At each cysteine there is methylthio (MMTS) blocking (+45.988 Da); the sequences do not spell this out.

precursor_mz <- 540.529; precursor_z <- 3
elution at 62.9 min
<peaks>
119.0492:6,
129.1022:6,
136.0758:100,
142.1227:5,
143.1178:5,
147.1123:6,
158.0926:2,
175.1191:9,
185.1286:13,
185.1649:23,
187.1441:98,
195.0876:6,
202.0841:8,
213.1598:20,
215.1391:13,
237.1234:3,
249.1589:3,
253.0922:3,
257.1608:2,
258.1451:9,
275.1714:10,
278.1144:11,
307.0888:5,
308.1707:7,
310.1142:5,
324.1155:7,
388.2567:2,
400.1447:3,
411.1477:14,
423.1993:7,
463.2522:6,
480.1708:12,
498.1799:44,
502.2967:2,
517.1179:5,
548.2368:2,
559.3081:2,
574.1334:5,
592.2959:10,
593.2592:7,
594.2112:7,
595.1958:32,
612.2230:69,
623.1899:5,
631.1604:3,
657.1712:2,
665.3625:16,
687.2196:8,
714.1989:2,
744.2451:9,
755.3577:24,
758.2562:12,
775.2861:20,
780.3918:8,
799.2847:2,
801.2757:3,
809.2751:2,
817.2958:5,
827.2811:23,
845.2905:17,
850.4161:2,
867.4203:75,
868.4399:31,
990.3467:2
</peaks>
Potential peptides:
- LGHDCDGTYNSSCR: almost certain, 99%
Modifications: only the fixed ones
Monoisotopic mass: 1618.5633 Da
Explained intensity: 51%
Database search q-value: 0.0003
Assignments:
<peaks>
119.0492:6 = n/a,
129.1022:6 = n/a,
136.0758:100 = immonium Y,
142.1227:5 = n/a,
143.1178:5 = a2+,
147.1123:6 = n/a,
158.0926:2 = y1-NH3+,
175.1191:9 = y1+,
185.1286:13 = n/a,
185.1649:23 = n/a,
187.1441:98 = n/a,
195.0876:6 = int(GH),
202.0841:8 = int(NS),
213.1598:20 = n/a,
215.1391:13 = n/a,
237.1234:3 = n/a,
249.1589:3 = n/a,
253.0922:3 = int(HD),
257.1608:2 = n/a,
258.1451:9 = n/a,
275.1714:10 = n/a,
278.1144:11 = int(YN),
307.0888:5 = y2-NH3+,
308.1707:7 = b3+,
310.1142:5 = int(GHD),
324.1155:7 = y2+,
388.2567:2 = n/a,
400.1447:3 = n/a,
411.1477:14 = y3+,
423.1993:7 = b4+,
463.2522:6 = n/a,
480.1708:12 = y4-H2O+,
498.1799:44 = y4+,
502.2967:2 = n/a,
517.1179:5 = int(HDCD),
548.2368:2 = n/a,
559.3081:2 = n/a,
574.1334:5 = n/a,
592.2959:10 = n/a,
593.2592:7 = n/a,
594.2112:7 = y5-H2O+,
595.1958:32 = y5-NH3+,
612.2230:69 = y5+,
623.1899:5 = n/a,
631.1604:3 = n/a,
657.1712:2 = n/a,
665.3625:16 = n/a,
687.2196:8 = b6+,
714.1989:2 = n/a,
744.2451:9 = b7+,
755.3577:24 = n/a,
758.2562:12 = y6-NH3+,
775.2861:20 = y6+,
780.3918:8 = n/a,
799.2847:2 = n/a,
801.2757:3 = n/a,
809.2751:2 = n/a,
817.2958:5 = a8+,
827.2811:23 = b8-H2O+,
845.2905:17 = b8+,
850.4161:2 = n/a,
867.4203:75 = n/a,
868.4399:31 = n/a,
990.3467:2 = b9-H2O+
</peaks>

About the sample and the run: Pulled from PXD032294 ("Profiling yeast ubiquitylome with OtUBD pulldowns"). Taxon: Saccharomyces cerevisiae. Sample details: material: whole cell lysate, affinity pulldown eluate; medium: YPD; time: mid-exponential phase. Protease used: trypsin. Spectra from Q Exactive.